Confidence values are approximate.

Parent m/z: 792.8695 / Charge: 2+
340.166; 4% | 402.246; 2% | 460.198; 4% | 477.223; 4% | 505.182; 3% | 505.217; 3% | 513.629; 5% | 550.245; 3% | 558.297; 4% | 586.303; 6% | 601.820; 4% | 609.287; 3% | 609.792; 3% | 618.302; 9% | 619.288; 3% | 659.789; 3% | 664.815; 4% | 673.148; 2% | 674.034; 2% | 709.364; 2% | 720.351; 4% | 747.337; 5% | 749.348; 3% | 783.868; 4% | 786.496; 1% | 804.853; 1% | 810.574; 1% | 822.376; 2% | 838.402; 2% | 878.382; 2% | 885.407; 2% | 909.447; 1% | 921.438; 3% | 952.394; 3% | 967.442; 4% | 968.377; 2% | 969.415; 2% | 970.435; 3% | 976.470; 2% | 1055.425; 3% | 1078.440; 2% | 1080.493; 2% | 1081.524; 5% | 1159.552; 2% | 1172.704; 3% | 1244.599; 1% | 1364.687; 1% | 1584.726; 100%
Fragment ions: 402.246 -> y3, 838.402 -> y7, 967.442 -> y8, 609.287 -> y10(2+), 505.217 -> b4, 618.302 -> b5, 747.337 -> b6, 878.382 -> b7, 558.297 -> y5-H2O, 664.815 -> y11-NH3(2+), 1078.440 -> b9-H2O, 340.166 -> a3, 477.223 -> a4, 783.868 -> precursor-H2O(2+), 1584.726 -> precursor, 609.792 -> y10(2+) M+1
Plausible peptides:
  [-17.0265]-QQQHLEMMSSLNR (0.99)
Modified residues: cyclisation to pyroglutamate on the N-terminus; Formula: C64H105N21O22S2; Theoretical neutral mass: 1583.7184 Da; Error: +3.8 ppm; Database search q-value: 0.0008; Observed mass: 1583.724 Da; Residues whose order the peaks leave open: Q1-Q3, M8-S10, L11-R13

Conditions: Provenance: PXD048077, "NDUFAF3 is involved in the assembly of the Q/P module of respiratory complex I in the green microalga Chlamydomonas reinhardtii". The sample derives from Chlamydomonas reinhardtii. The sample: material: purified mitochondria; extract: immunoprecipitation eluate. The digestion used trypsin. What were the spectra measured on? Q Exactive.